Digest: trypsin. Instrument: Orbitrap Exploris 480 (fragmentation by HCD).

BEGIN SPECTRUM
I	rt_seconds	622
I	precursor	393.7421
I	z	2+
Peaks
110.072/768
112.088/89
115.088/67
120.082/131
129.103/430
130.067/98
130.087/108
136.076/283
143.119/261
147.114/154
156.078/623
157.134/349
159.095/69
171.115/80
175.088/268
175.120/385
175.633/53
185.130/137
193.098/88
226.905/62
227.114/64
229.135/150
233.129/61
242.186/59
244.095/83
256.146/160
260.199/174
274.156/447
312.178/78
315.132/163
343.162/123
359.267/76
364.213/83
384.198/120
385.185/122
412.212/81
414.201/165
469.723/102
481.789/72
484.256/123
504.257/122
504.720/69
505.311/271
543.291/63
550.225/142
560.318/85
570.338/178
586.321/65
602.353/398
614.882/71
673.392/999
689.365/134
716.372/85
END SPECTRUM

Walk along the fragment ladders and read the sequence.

Precursor: m/z 393.7421; charge: 2+; neutral mass: 785.470 Da.

For the y series, read from the C-terminus and start from water plus a proton (19.018):
y1 147.114: +128.096 = K
y2 260.199: +113.085 = L/I
y3 359.267: +99.068 = V
y5 602.353: +243.086 = a gap that fits D + Q, or E + N, or G + W (order open)
y6 673.392: +71.039 = A
Subtract the last y ion from the whole peptide (MH+): 113.08 = L/I

That gives LA(243.086 Da)VLK; these steps do not settle the rest. Leu and Ile weigh the same, so both are written L.

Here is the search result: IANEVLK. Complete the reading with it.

243.086 = NE (calculated 243.086)
Its calculated mass is 785.465 Da, and the precursor gives 785.470.

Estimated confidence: 95%
Interpreted peaks: 147.114 (y1+), 260.199 (y2+), 359.267 (y3+), 602.353 (y5+), 673.392 (y6+), 185.130 (b2+), 129.103 (y1-H2O+), 130.087 (y1-NH3+), 242.186 (y2-H2O+), 157.134 (a2+), 315.132 (int ANE), 343.162 (int NEV), 414.201 (int ANEV)